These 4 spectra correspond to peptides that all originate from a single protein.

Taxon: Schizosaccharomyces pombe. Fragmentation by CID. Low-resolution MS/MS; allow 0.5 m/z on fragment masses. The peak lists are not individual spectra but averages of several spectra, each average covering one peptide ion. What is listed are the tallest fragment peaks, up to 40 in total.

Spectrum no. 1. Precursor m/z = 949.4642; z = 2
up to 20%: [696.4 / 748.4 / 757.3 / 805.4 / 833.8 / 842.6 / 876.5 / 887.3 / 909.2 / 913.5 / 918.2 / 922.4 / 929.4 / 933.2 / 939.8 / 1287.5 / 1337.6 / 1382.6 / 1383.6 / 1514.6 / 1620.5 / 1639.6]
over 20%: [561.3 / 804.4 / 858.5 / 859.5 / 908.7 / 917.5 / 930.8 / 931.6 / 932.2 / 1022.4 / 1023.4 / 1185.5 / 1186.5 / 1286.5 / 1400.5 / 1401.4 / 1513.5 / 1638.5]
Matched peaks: 561.3 = y5; 804.4 = y7 +NE; 1022.4 = y9 +AM[Oxidation]; 1185.5 = y10 +Y; 1286.5 = y11 +T; 1400.5 = y12 +N; 1513.5 = y13 +L; 757.3 = y13²⁺; 842.6 = y15²⁺ +GI; 876.5 = b8; 1337.6 = b12; 1638.5 = b15 +GED; 1382.6 = y12-H2O; 748.4 = y13-H2O²⁺; 696.4 = b7-NH3; 858.5 = b8-H2O; 929.4 = b9-H2O; 805.4 = y7 iso1; 1023.4 = y9 iso1; 1186.5 = y10 iso1; 1287.5 = y11 iso1; 1383.6 = y12-H2O iso1; 1401.4 = y12 iso1; 1514.6 = y13 iso1; 1639.6 = b15 iso1
Possible sequences:
#1 LTGILNTYAM[Oxidation]NEGEDLK (prob. 99%)

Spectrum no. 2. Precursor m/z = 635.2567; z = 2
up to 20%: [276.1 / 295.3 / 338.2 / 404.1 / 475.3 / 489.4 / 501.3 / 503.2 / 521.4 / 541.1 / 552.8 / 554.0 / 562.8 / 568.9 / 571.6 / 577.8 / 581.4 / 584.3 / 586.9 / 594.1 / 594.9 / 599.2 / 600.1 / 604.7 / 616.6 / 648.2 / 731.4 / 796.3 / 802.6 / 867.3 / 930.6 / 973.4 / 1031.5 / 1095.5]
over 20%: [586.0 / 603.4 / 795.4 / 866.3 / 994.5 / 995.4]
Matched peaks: 338.2 = y2 +YR; 501.3 = y3 +Y; 648.2 = y4 +M[Oxidation]; 795.4 = y5 +M[Oxidation]; 866.3 = y6 +A; 994.5 = y7 +Q; 276.1 = b2 +M[Oxidation]Q; 404.1 = b3 +Q; 475.3 = b4 +A; 1095.5 = b8; 796.3 = y5 iso1; 867.3 = y6 iso1; 995.4 = y7 iso1
Possible sequences:
#1 M[Oxidation]QQAM[Oxidation]M[Oxidation]YYR (prob. 99%)

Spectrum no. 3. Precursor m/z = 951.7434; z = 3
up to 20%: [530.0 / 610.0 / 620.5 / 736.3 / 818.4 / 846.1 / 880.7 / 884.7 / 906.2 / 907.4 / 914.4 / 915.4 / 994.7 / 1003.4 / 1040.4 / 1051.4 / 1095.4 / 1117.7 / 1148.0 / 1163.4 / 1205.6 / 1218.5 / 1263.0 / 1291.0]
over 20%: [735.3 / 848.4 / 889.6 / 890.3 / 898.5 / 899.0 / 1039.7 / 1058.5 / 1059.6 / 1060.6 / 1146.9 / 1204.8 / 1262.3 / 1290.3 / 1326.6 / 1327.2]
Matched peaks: 620.5 = y5; 735.3 = y6 +D; 848.4 = y7 +I; 1058.5 = y9 +PI; 530.0 = y9²⁺; 1218.5 = y10 +C[Carbamidomethyl]; 846.1 = y14²⁺; 914.4 = y15²⁺ +H; 1039.7 = y17²⁺ +YS; 1146.9 = y19²⁺ +SQ; 1204.8 = y20²⁺ +D; 1262.3 = y21²⁺ +D; 1326.6 = y22²⁺ +E; 1163.4 = b10; 818.4 = b14²⁺; 898.5 = b15²⁺ +C[Carbamidomethyl]; 1003.4 = b17²⁺ +PI; 1117.7 = b19²⁺ +ID; 1290.3 = b22²⁺ +TED; 889.6 = b15-H2O²⁺; 610.0 = y10²⁺ or y15³⁺; 736.3 = y6 iso1; 1059.6 = y9 iso1
Possible sequences:
#1 SNEDDSQYSHPLDFC[Carbamidomethyl]PIIDTEDQK (prob. 99%)

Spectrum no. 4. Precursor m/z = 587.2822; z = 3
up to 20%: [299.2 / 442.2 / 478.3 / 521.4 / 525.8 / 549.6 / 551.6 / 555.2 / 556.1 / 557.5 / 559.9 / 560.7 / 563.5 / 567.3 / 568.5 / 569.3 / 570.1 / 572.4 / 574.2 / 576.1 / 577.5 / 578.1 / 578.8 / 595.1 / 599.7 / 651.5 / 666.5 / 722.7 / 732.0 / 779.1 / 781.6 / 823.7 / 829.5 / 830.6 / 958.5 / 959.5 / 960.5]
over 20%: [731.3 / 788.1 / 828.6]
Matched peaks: 563.5 = y5; 651.5 = y11²⁺; 731.3 = y12²⁺ +C[Carbamidomethyl]; 788.1 = y13²⁺ +I; 299.2 = b3 +NAI; 572.4 = b5 +C[Carbamidomethyl]I; 442.2 = b4-NH3
Possible sequences:
#1 NAIC[Carbamidomethyl]IHEEDDGVLFK (prob. 99%)

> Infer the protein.
Copper amine oxidase 1 (cao1, Q9P7F2).

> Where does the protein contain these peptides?
MQQAMMYYR (173-181), SNEDDSQYSHPLDFCPIIDTEDQK (182-205), NAICIHEEDDGVLFK (363-377), LTGILNTYAMNEGEDLK (427-443).

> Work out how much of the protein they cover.
They cover 9% of the protein, 65 of its 712 residues.